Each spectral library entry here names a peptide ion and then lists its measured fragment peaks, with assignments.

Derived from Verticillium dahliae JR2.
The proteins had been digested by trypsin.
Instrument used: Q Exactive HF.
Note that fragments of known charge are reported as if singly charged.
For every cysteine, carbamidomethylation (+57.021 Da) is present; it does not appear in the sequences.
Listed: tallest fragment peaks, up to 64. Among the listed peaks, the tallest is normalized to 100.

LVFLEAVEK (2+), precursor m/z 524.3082
83.955 1
84.081 3 imm K-NH3
86.097 67 imm L/I
120.081 28 imm F
129.102 6 y1-H2O
130.086 3 y1-NH3
136.076 2
147.113 6 y1
171.113 2 int. AV
175.119 1
185.165 100 a2
201.087 1 int. EA
201.122 1 int. VE-CO
213.160 27 b2
213.183 1
219.150 3
229.119 1 int. VE
233.165 14 int. FL-CO
240.133 1
243.133 4 int. LE
258.145 6 y2-H2O
261.160 11 int. FL
276.155 10 y2
282.145 1 int. EAV-H2O
300.155 1 int. EAV
314.171 4 int. LEA
315.205 1
360.227 3 b3
375.225 7 y3
385.244 1
390.203 7 int. FLE
413.238 1 int. LEAV
429.201 1 int. EAVE
446.263 8 y4
447.221 1
461.239 11 int. FLEA
515.284 1
532.314 3
557.293 2 y5-H2O
560.306 2
575.303 13 y5
688.385 10 y6
689.374 3
835.456 34 y7
934.519 1 y8
Match probability: 99%

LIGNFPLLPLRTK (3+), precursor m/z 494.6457
110.072 2
120.081 27 imm F
127.050 3
129.066 1
129.093 1
129.102 16 y1-H2O
130.086 2 y1-NH3
136.076 10
143.118 2
147.113 3 y1
155.044 4
155.082 2
172.072 22 int. GN
173.092 3
175.119 6
183.149 14 int. PL-CO
187.144 1
199.181 56 a2
201.087 1
211.144 24 int. PL
227.175 10 b2
228.137 1
228.172 3
234.124 3
240.134 3
245.129 2 int. FP
248.160 1 y2
274.118 3
285.156 7 int. IGN
319.140 6 int. GNF
324.228 10 int. PLL
358.213 2 int. FPL
367.246 3 int. PLR
371.171 1
387.203 3
388.230 5
399.166 4
404.224 2
415.192 1
416.192 2 int. GNFP
432.225 5 int. IGNF
473.272 1
484.255 1
486.302 10
501.286 1
512.247 7
517.337 4
528.286 2 b5-NH3
529.298 4
542.850 1 y9++
545.310 8 b5
596.385 1 y5-H2O
597.366 6 y5-NH3
599.381 1
614.398 100 y5
625.336 3 b6-NH3
642.357 5 b6
727.482 20 y6
755.443 1 b7
809.529 1
840.568 9 y7
937.619 50 y8
Match probability: 99%